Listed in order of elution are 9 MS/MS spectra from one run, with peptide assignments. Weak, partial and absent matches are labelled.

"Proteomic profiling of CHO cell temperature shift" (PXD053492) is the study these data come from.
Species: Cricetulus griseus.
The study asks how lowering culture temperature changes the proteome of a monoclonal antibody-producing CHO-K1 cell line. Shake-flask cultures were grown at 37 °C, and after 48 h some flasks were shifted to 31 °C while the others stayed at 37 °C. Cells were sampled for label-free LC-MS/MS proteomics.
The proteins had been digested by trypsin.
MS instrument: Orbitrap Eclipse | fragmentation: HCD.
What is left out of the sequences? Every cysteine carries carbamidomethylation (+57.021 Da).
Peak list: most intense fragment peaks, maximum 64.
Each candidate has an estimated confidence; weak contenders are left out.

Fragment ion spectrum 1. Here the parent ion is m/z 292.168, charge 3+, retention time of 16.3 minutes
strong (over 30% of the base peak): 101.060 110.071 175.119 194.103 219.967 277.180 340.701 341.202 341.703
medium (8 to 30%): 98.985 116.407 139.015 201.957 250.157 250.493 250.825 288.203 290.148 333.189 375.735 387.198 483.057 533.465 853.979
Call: none found

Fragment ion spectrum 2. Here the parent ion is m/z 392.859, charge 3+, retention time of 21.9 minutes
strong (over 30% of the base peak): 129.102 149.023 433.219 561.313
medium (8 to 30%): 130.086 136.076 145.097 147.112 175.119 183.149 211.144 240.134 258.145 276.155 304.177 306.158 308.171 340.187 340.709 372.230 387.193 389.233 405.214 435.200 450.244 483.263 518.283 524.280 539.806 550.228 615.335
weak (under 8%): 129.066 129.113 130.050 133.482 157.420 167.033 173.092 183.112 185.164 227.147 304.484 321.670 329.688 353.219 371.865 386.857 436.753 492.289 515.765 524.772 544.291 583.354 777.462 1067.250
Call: unassigned

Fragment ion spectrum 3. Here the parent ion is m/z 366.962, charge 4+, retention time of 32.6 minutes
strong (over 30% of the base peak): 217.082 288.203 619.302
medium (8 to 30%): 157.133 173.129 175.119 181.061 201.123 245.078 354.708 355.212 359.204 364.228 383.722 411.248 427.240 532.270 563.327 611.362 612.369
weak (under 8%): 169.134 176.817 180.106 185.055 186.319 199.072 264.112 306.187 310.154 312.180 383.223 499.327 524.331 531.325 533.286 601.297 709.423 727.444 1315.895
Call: QGPLHMLRDKLR selected as M+1
ID confidence: more likely than not
Lower-ranked matches: none close
What each peak is:
175.119,y1
288.203,y2
531.325,y4
533.286,b5

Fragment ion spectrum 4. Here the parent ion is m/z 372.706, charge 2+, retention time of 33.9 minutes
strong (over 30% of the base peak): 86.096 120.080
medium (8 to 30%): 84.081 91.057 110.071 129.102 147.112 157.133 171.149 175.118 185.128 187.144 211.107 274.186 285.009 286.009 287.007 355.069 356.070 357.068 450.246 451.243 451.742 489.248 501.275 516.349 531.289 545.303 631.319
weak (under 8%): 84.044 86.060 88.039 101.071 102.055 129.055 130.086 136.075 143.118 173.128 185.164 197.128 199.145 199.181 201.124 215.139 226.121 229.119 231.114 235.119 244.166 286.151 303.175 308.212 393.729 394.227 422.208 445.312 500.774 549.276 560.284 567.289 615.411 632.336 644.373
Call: IAAPNMK
ID confidence: more likely than not
Lower-ranked matches: none close
What each peak is:
84.081,Imm-K-NH3
86.096,Imm-L/I
129.102,y1-H2O
130.086,y1-NH3
147.112,y1
157.133,a2
185.128,b2
489.248,y4
560.284,y5
631.319,y6

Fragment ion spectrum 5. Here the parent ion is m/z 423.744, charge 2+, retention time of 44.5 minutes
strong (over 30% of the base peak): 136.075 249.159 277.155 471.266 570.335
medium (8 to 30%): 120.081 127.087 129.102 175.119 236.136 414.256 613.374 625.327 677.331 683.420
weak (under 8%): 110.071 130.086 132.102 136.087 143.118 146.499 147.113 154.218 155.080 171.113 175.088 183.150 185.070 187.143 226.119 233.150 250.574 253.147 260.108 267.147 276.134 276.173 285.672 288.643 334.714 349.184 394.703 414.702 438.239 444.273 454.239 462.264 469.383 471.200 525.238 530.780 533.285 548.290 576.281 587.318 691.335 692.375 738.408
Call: YLVPQAR
ID confidence: about even
Lower-ranked matches: none close
What each peak is:
136.075,Imm-Y
175.119,y1
226.119,int(PQ)
236.136,y4++
249.159,a2
277.155,b2
285.672,y5++
454.239,y4-NH3
471.266,y4
570.335,y5
683.420,y6

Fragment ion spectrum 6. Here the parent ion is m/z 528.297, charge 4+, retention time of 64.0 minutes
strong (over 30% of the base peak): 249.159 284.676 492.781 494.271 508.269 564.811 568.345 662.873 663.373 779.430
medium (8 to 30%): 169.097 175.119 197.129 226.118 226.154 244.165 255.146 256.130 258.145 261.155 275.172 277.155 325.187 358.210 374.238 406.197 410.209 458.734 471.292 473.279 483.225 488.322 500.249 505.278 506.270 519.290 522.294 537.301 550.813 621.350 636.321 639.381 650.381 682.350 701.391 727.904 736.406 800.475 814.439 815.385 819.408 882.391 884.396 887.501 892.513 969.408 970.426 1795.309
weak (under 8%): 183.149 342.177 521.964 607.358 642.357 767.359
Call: not identified
Some peaks fit a peptide that may have been co-isolated: NKEQLSDMMMINK/3 at m/z 527.92, with y2 261.155, y3 374.238, b4 500.249, y4 505.278, y5 636.321, y6 767.359, b7 815.385, y7 882.391

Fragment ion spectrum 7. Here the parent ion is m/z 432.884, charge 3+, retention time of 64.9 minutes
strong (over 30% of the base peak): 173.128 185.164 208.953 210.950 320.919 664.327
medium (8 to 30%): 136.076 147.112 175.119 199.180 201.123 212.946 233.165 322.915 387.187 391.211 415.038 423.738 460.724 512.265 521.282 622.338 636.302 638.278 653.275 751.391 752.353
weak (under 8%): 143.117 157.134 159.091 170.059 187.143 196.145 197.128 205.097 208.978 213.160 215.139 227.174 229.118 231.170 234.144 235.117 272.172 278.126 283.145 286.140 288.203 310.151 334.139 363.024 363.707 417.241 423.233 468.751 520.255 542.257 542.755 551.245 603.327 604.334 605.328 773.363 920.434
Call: unknown

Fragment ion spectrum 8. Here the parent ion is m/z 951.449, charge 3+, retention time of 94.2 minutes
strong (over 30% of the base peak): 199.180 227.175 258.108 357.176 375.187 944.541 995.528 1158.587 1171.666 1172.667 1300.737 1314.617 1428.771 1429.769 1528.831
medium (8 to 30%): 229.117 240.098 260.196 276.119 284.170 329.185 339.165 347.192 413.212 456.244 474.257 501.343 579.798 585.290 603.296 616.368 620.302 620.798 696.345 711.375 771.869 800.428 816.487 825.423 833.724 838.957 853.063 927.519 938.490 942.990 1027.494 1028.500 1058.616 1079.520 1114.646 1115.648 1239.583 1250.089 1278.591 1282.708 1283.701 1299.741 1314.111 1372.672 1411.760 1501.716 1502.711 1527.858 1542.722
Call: no confident match
Some peaks fit a peptide that may have been co-isolated: STSVVEQGGIQTVDQLIK/2 at m/z 951.51, with y2 260.196, b3 276.119, b4 375.187, b5 474.257, y4 501.343, b6 603.296, y5 616.368, y7 816.487, y8 944.541, y10 1114.646, y11 1171.666, y13 1428.771

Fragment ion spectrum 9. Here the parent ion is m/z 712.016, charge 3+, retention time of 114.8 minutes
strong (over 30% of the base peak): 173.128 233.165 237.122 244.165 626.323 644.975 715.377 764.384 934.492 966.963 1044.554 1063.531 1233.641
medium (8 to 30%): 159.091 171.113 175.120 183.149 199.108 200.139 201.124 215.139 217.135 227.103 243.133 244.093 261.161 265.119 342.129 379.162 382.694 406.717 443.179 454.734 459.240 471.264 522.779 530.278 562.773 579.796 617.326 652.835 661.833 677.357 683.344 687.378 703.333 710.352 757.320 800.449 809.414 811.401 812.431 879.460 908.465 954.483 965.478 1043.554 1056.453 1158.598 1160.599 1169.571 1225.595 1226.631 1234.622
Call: unassigned